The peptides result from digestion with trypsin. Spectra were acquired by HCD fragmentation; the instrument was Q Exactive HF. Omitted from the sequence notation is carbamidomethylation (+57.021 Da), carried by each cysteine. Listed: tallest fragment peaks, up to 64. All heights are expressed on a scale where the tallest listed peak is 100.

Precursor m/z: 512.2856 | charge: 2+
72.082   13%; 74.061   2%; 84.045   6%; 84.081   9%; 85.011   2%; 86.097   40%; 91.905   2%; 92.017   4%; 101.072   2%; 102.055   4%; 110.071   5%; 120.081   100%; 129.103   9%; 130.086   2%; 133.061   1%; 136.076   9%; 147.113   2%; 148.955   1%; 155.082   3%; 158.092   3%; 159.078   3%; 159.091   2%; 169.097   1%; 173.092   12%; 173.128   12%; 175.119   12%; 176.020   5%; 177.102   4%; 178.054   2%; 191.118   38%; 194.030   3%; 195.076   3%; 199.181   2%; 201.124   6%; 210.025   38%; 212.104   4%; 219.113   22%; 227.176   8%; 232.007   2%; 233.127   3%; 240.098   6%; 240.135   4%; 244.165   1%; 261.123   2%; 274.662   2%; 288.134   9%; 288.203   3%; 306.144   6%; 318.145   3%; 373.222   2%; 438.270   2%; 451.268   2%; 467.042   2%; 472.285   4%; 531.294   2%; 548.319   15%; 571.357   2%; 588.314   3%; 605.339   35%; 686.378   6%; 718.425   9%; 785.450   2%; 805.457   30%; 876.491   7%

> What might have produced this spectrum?
FASLGPYLR
Match confidence: very high, 99%

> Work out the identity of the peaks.
immonium L/I = 86.097, immonium F = 120.081, immonium Y = 136.076, GP internal = 155.082, y1-NH3+ = 158.092, AS internal = 159.078, SL-CO internal = 173.128, y1+ = 175.119, a2+ = 191.118, SL internal = 201.124, b2+ = 219.113, PY-CO internal = 233.127, PY internal = 261.123, y4++ = 274.662, b3-H2O+ = 288.134, y2+ = 288.203, b3+ = 306.144, GPY internal = 318.145, y3+ = 451.268, y4-NH3+ = 531.294, y4+ = 548.319, y5-NH3+ = 588.314, y5+ = 605.339, y6+ = 718.425, y7+ = 805.457, y8+ = 876.491

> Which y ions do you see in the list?
y1, y2, y3, y4, y5, y6, y7 and y8.

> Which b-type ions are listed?
b2 and b3.

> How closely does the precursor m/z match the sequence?
m/z calculated: 512.2847. Resulting error: +1.7 ppm.